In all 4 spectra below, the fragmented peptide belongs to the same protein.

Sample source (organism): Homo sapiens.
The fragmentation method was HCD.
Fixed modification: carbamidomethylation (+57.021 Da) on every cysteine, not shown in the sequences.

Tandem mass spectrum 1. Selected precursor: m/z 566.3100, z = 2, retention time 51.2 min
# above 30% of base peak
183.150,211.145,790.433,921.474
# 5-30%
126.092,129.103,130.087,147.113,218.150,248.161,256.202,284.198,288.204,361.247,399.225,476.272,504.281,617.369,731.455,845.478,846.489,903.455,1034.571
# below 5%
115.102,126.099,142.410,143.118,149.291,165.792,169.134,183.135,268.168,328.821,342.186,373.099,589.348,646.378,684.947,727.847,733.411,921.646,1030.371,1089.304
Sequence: PLMGSGIDLTK (0.99)
Identified fragments: a2 = 183.15, y9 = 921.47, b2 = 211.15, y8 = 790.43, int(GIDL) = 399.23, y3 = 361.25, y1 = 147.11, y1-NH3 = 130.09, y2 = 248.16, y9-H2O = 903.46, y4 = 476.27, y1-H2O = 129.10, y6 = 646.38, b3 = 342.19, y7 = 733.41

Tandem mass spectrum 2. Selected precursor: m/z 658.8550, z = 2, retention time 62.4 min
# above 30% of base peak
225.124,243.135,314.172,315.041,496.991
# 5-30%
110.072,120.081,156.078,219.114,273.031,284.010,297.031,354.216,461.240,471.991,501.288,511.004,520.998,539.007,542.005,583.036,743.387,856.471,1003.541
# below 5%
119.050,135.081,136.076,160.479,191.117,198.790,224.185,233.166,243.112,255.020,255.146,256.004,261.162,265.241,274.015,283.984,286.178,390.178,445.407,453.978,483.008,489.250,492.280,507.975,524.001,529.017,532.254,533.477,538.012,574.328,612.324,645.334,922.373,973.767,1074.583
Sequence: [Acetyl]-TVAFLNQFVVH (0.99)
Identified fragments: b3 = 314.17, b2-H2O = 225.12, b2 = 243.14, b4 = 461.24, y6 = 743.39, y1 = 156.08, y4 = 501.29, y7 = 856.47, y8 = 1003.54, imm(F) = 120.08, y3 = 354.22, imm(H) = 110.07, int(AF) = 219.11, y2 = 255.15, int(NQ) = 243.11, a3 = 286.18, int(NQFV) = 489.25, y9 = 1074.58, int(NQF) = 390.18, int(FL-CO) = 233.17, b5 = 574.33, y5-NH3 = 612.32, int(AF-CO) = 191.12, int(FL) = 261.16

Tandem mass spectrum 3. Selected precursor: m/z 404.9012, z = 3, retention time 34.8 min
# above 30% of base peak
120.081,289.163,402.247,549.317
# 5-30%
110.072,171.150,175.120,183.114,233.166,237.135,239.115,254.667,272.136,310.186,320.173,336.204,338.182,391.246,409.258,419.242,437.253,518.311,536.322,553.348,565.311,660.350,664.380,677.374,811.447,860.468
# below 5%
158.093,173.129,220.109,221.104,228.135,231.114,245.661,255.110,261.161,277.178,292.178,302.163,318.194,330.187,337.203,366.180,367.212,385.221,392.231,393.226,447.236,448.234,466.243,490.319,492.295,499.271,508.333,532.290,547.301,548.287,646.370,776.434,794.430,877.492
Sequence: VVHTVQFLNR (0.95)
Identified fragments: y4 = 549.32, y3 = 402.25, y2 = 289.16, imm(F) = 120.08, b5-H2O = 518.31, y2-NH3 = 272.14, y5-NH3 = 660.35, b4 = 437.25, b4-H2O = 419.24, y1 = 175.12, int(VH) = 237.14, b6 = 664.38, b5 = 536.32, b3 = 336.20, imm(H) = 110.07, y5 = 677.37, a4 = 409.26, a2 = 171.15, int(HT) = 239.12, b7 = 811.45, y7-NH3 = 860.47, int(VHT) = 338.18, int(FL-CO) = 233.17, int(VHT-H2O) = 320.17, y3-NH3 = 385.22, int(HT-H2O) = 221.10, y4-NH3 = 532.29, int(HTVQ) = 466.24, b6-H2O = 646.37, y7 = 877.49, int(VQ) = 228.14, b7-NH3 = 794.43, y1-NH3 = 158.09, int(FL) = 261.16, y8-NH3++ = 499.27, b3-H2O = 318.19

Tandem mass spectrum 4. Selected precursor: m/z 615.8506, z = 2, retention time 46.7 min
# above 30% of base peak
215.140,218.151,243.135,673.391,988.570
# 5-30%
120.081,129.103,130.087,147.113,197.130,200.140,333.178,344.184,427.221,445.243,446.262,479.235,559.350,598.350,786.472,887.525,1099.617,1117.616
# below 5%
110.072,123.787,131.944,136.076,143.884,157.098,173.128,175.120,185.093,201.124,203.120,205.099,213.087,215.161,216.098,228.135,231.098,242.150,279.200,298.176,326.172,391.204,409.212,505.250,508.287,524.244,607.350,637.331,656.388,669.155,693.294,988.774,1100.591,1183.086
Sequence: IETTLNILDAK (0.99)
Identified fragments: a2 = 215.14, b2 = 243.14, y9 = 988.57, y2 = 218.15, y6 = 673.39, y8 = 887.53, y7 = 786.47, y4 = 446.26, y3 = 333.18, y1-H2O = 129.10, y5 = 559.35, y10 = 1117.62, y1-NH3 = 130.09, y2-H2O = 200.14, b3 = 344.18, y1 = 147.11, b4-H2O = 427.22, y10-NH3 = 1100.59, b3-H2O = 326.17, int(ET) = 231.10, int(LN) = 228.14, int(ET-H2O) = 213.09, y2-NH3 = 201.12

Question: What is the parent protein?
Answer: WASH complex subunit 3 (WASHC3, Q9Y3C0).

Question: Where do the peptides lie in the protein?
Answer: PLMGSGIDLTK (7-17), TVAFLNQFVVH (26-36), VVHTVQFLNR (34-43), IETTLNILDAK (62-72).

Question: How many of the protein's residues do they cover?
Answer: Coverage by residue: 40 of 194 (21%).